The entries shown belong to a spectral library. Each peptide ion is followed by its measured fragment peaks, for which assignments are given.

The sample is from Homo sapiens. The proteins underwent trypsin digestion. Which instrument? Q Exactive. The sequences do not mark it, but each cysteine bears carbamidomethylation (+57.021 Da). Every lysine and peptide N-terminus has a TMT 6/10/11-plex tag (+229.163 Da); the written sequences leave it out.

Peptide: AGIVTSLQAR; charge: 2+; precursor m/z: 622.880
peak 100.093 24
peak 101.071 146 "Imm-Q"
peak 110.071 209
peak 112.087 107 "Imm-R-NH3"
peak 113.066 27
peak 114.062 41
peak 115.082 60
peak 116.071 112
peak 132.137 27
peak 143.118 94
peak 146.088 64
peak 158.092 228 "y1-NH3"
peak 171.070 53
peak 171.106 48
peak 173.129 93
peak 173.143 45
peak 175.119 495 "y1"
peak 176.153 60
peak 178.248 185
peak 182.089 23
peak 186.153 120
peak 188.160 132
peak 189.087 36 "internal-TS"
peak 197.128 47
peak 200.103 81 "internal-QA"
peak 203.113 66
peak 214.155 28 "internal-LQ-CO"
peak 229.130 72 "y2-NH3"
peak 229.167 27
peak 230.170 999 "intact tag"
peak 240.134 23
peak 242.150 165 "internal-LQ"
peak 246.156 94 "y2"
peak 248.181 118
peak 252.135 29
peak 269.162 24
peak 270.145 89 "internal-VTS-H2O"
peak 273.212 195 "a1"
peak 283.141 28
peak 284.161 66
peak 285.193 40
peak 288.156 46 "internal-VTS"
peak 288.202 62
peak 296.172 30
peak 297.155 31
peak 301.207 279 "b1"
peak 305.919 24
peak 313.186 33 "internal-LQA"
peak 313.221 31
peak 316.197 28
peak 327.213 32
peak 329.178 58
peak 330.227 48
peak 339.177 93
peak 353.217 33
peak 357.187 50 "y3-NH3"
peak 358.229 392 "b2"
peak 365.182 26
peak 374.215 52 "y3"
peak 382.208 27
peak 384.259 38
peak 386.299 25
peak 414.292 37
peak 430.230 44 "internal-TSLQ"
peak 443.317 361 "a3"
peak 471.313 702 "b3"
peak 471.351 40
peak 487.296 45 "y4"
peak 526.393 31
peak 542.385 89 "a4"
peak 556.320 39 "y5-H2O"
peak 570.380 394 "b4"
peak 574.330 77 "y5"
peak 627.396 42
peak 643.434 47 "a5"
peak 653.417 128 "b5-H2O"
peak 671.428 275 "b5"
peak 675.378 119 "y6"
peak 681.595 26
peak 686.439 32
peak 696.427 30
peak 714.433 43
peak 722.441 33
peak 730.466 67 "a6"
peak 740.450 270 "b6-H2O"
peak 758.460 230 "b6"
peak 774.446 70 "y7"
peak 825.540 28
peak 843.549 39 "a7"
peak 853.541 33 "b7-H2O"
peak 871.539 51 "b7"
peak 944.548 118 "y9"
peak 944.655 24
peak 1015.587 94
peak 1042.606 31
peak 1045.603 27
peak 1069.602 53
peak 1071.623 31
peak 1086.622 163
peak 1089.634 391
Probability correct: 99%

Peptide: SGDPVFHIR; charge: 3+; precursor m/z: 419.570
peak 100.050 20
peak 110.071 282 "Imm-H"
peak 111.055 12
peak 112.087 19 "Imm-R-NH3"
peak 113.071 13
peak 115.087 16
peak 116.071 57
peak 120.081 253 "Imm-F"
peak 136.076 15
peak 138.066 16
peak 152.070 13
peak 152.082 17
peak 156.077 14
peak 156.113 15
peak 158.092 80 "y1-NH3"
peak 162.102 14
peak 166.061 80
peak 169.133 72 "internal-PV-CO"
peak 173.091 20
peak 173.150 14
peak 175.119 294 "y1"
peak 176.159 19
peak 177.102 69
peak 178.134 14
peak 178.253 15
peak 196.060 19
peak 197.128 18 "internal-PV"
peak 198.087 15
peak 205.096 13
peak 207.124 24
peak 212.117 13
peak 213.134 71 "y3 2+"
peak 215.114 55
peak 222.163 15
peak 223.155 117 "internal-HI-CO"
peak 230.170 153 "intact tag"
peak 235.119 101
peak 244.140 18
peak 247.177 18
peak 248.180 287
peak 251.150 98 "internal-HI"
peak 257.139 64 "internal-FH-CO"
peak 262.152 25
peak 265.937 16
peak 268.108 72
peak 271.176 34 "y2-NH3"
peak 272.135 55
peak 285.134 252 "internal-FH"
peak 288.203 116 "y2"
peak 302.160 14
peak 305.160 18
peak 311.709 12
peak 312.178 79
peak 315.260 19
peak 317.202 52 "b1"
peak 340.176 12
peak 343.254 45
peak 346.229 22 "a2"
peak 357.225 32
peak 371.232 54
peak 373.197 14
peak 374.223 128 "b2"
peak 376.275 65
peak 384.204 21 "internal-VFH"
peak 388.239 23
peak 390.225 16
peak 391.250 44
peak 398.218 49 "internal-FHI"
peak 402.177 32
peak 408.235 76 "y3-NH3"
peak 417.266 96
peak 425.261 165 "y3"
peak 426.292 17
peak 434.251 12
peak 443.244 24
peak 443.319 12
peak 471.239 27 "b3-H2O"
peak 473.256 22
peak 473.329 31
peak 488.247 48
peak 489.250 999 "b3"
peak 489.361 21
peak 490.290 19
peak 494.282 30
peak 498.323 54
peak 501.323 26
peak 542.313 38
peak 544.366 12
peak 555.304 38 "y4-NH3"
peak 572.330 317 "y4"
peak 586.303 124 "b4"
peak 591.336 70
peak 604.395 17
peak 618.348 14
peak 657.376 46 "a5"
peak 671.398 67 "y5"
peak 683.391 20
peak 685.370 27 "b5"
peak 741.456 12
peak 837.492 42
Probability correct: 99%

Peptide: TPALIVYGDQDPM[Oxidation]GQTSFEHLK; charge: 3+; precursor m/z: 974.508
peak 101.071 54 "Imm-Q"
peak 110.071 205 "Imm-H"
peak 120.077 48
peak 136.076 231 "Imm-Y"
peak 141.102 56 "internal-PA-CO"
peak 153.102 87
peak 169.053 25
peak 169.097 187 "internal-PA"
peak 173.049 28
peak 173.141 25
peak 175.148 25
peak 176.160 118
peak 181.097 124
peak 185.092 28
peak 188.160 107
peak 199.181 26
peak 207.112 28 "internal-SF-CO"
peak 221.092 27 "internal-YG"
peak 221.103 25
peak 223.155 35 "internal-HL-CO"
peak 230.170 745 "intact tag"
peak 235.108 27 "internal-SF"
peak 235.144 37 "internal-VY-CO"
peak 238.119 43
peak 244.093 64 "internal-DQ"
peak 245.095 136 "internal-PM[Oxidation]"
peak 248.181 27
peak 249.098 42 "internal-EH-H2O"
peak 251.150 54 "internal-HL"
peak 255.145 75
peak 259.197 31
peak 263.139 28 "internal-VY"
peak 267.109 56 "internal-EH"
peak 269.124 41
peak 282.181 265 "internal-PAL"
peak 287.192 135
peak 296.124 26
peak 302.116 57 "internal-PM[Oxidation]G"
peak 303.223 229 "a1"
peak 315.259 71
peak 319.143 92
peak 324.083 24
peak 331.218 559 "b1"
peak 336.120 45 "internal-YGD"
peak 338.183 29
peak 342.093 41
peak 343.254 98
peak 353.146 42
peak 359.121 26 "internal-DQD"
peak 366.177 57
peak 367.270 54
peak 376.276 646 "y1"
peak 380.195 26 "internal-EHL"
peak 395.265 101 "internal-PALI"
peak 414.176 35 "internal-FEH"
peak 414.291 43
peak 416.142 37 "internal-GDQD"
peak 430.176 52 "internal-PM[Oxidation]GQ"
peak 449.213 27
peak 469.290 26
peak 471.312 138 "a3"
peak 489.360 535 "y2"
peak 495.284 27 "y6 2+"
peak 499.308 464 "b3"
peak 501.209 38 "internal-SFEH"
peak 543.333 41
peak 568.365 37
peak 579.204 58
peak 584.397 253 "a4"
peak 602.258 34
peak 611.394 29
peak 612.392 999 "b4"
peak 626.419 471 "y3"
peak 697.483 101 "a5"
peak 707.468 29 "b5-H2O"
peak 724.479 33
peak 725.476 814 "b5"
peak 734.358 28
peak 737.454 54 "y4-H2O"
peak 755.462 145 "y4"
peak 785.435 53
peak 787.333 27
peak 796.547 25 "a6"
peak 824.544 340 "b6"
peak 860.461 45
peak 900.423 28
peak 902.529 141 "y5"
peak 916.474 44
peak 934.478 65
peak 967.431 40
peak 987.608 65 "b7"
peak 989.562 159 "y6"
peak 1090.609 112 "y7"
peak 1159.656 81 "b9"
peak 1275.690 87 "y9"
peak 1358.729 35 "y10-CH4SO"
peak 1402.743 38 "b11"
peak 1455.775 93 "y11-CH4SO"
peak 1606.751 27
peak 2516.338 24
Probability correct: 99%